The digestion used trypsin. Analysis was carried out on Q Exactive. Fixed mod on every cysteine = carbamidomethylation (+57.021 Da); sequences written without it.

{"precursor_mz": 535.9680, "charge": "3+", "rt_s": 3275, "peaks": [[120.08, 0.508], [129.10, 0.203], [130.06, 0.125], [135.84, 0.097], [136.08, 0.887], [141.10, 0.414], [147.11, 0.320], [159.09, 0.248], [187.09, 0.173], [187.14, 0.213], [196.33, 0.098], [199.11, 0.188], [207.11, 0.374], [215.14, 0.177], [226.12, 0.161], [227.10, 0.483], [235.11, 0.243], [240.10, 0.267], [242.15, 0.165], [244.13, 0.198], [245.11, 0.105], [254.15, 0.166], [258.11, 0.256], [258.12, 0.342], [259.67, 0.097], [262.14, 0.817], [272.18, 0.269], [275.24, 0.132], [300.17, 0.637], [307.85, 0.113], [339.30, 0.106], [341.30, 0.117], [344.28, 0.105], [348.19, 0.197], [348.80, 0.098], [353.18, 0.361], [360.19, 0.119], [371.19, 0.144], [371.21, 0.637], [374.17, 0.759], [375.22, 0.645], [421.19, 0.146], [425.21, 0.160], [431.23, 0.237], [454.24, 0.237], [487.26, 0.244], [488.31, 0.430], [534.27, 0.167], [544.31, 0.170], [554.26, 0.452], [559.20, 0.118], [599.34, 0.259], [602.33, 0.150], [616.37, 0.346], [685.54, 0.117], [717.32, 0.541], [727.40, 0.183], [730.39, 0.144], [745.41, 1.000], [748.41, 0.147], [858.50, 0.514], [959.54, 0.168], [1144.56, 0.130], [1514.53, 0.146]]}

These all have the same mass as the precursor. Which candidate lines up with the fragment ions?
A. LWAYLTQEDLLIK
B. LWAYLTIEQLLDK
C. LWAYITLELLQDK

Answer B: LWAYLTIEQLLDK. Matched b and y ions by option: 8 for A, 12 for B and 10 for C.

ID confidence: almost certain, 99%
Labelled peaks:
  129.10 y1-H2O
  136.08 immonium Y
  147.11 y1
  159.09 immonium W
  187.14 int. LT-CO
  207.11 int. AY-CO
  215.14 int. LT
  235.11 int. AY
  240.10 int. EQ-H2O
  242.15 int. QL
  244.13 y2-H2O
  245.11 y2-NH3
  258.11 int. EQ
  258.12 int. WA
  262.14 y2
  272.18 a2
  300.17 b2
  348.19 int. AYL
  371.21 b3
  375.22 y3
  421.19 int. WAY
  488.31 y4
  534.27 b4
  599.34 y5-NH3
  616.37 y5
  727.40 y6-H2O
  730.39 b6-H2O
  745.41 y6
  748.41 b6
  858.50 y7
  959.54 y8